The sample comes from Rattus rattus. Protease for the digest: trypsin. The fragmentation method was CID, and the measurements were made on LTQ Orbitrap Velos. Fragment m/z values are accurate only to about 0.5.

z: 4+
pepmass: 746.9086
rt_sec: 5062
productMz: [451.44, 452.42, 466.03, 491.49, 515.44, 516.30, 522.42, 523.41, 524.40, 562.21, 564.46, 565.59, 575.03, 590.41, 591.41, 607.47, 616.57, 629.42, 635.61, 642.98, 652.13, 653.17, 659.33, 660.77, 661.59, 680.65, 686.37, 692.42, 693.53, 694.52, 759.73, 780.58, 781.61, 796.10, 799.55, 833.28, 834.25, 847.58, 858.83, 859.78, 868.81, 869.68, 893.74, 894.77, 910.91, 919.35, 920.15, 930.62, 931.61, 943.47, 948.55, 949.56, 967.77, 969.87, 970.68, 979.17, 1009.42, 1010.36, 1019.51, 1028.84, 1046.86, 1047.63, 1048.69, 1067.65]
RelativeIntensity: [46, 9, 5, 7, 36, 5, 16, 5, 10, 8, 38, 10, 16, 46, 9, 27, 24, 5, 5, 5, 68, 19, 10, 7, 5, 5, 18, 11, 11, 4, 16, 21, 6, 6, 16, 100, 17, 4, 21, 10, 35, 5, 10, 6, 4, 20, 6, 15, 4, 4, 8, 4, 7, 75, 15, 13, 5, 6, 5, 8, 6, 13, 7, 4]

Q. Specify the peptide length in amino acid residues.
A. The peptide is 22 residues long.

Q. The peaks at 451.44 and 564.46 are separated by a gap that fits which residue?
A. Here the gap is 113.02, a match for leucine or isoleucine (L/I) with its residue mass of 113.08.

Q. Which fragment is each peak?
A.
* 451.44 = y1
* 452.42 = y1 isotope
* 491.49 = b2
* 564.46 = y2
* 565.59 = y2 isotope
* 575.03 = b8++
* 590.41 = b3
* 591.41 = b3 isotope
* 693.53 = y3
* 694.52 = y3 isotope
* 759.73 = y11++
* 780.58 = y4
* 781.61 = y4 isotope
* 833.28 = y12++
* 847.58 = b5
* 868.81 = y13++
* 893.74 = y5
* 894.77 = y5 isotope
* 919.35 = y14++
* 930.62 = b6-H2O
* 931.61 = b6-H2O isotope
* 948.55 = b6
* 949.56 = b6 isotope
* 969.87 = y15++
* 1047.63 = b7
* 1048.69 = b7 isotope

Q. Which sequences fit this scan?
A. (itraq8)-GEVPC(cam)TVTTAFPLDEAVLSELK(itraq8) (very high)